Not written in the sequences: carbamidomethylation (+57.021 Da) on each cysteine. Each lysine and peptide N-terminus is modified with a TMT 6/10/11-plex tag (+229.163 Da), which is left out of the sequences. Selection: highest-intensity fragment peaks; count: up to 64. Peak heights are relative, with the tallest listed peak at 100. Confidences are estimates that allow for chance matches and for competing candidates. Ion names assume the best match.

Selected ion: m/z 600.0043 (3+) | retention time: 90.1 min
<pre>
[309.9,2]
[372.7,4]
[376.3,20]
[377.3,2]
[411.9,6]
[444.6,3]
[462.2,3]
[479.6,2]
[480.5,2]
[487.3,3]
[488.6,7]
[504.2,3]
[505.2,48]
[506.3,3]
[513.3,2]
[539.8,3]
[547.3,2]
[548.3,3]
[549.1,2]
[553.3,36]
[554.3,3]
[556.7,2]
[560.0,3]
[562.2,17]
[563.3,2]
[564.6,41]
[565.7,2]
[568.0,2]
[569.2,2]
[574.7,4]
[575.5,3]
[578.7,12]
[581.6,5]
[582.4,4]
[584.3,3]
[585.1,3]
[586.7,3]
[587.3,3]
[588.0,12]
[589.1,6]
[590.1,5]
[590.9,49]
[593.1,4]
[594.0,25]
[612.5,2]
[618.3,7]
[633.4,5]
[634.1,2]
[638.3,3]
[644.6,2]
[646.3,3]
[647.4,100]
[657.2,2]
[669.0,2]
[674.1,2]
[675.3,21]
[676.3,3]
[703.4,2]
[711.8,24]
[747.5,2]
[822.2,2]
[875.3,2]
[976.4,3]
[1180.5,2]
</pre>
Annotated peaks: 376.3 is y(1), 505.2 is y(2), 618.3 is y(3), 462.2 is y(6)++, 547.3 is b(3), 646.3 is b(4), 875.3 is b(6), 976.4 is b(7), 562.2 is b(8)++, 1180.5 is b(9), 590.9 is b(9)++, 647.4 is b(10)++, 711.8 is b(11)++, 487.3 is y(2)-H2O, 479.6 is b(7)-H2O++, 553.3 is b(8)-H2O++, 638.3 is b(10)-H2O++, 594.0 is prec-H2O+++, 377.3 is y(1) iso1, 506.3 is y(2) iso1
Call: TTDVTQTFGIEK
Estimated probability: 0.99
PTMs: only the fixed ones; Calculated monoisotopic mass: 1796.9926 Da; Share of listed intensity explained: 63%; Cleavages seen: 8 of 11; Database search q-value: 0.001; Protein: Hepatocyte growth factor activator serine protease (Hgfac, Q9R098); Location: 468-479; Neutral mass: 1796.991 Da; Order not shown by the fragments: T1-D3, T5-Q6

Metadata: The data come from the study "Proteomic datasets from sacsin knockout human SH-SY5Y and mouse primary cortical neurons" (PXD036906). Derived from Mus musculus. Proteins were proteolysed with trypsin. Note that fragmentation was by CID. Fragment tolerance: 0.5 m/z.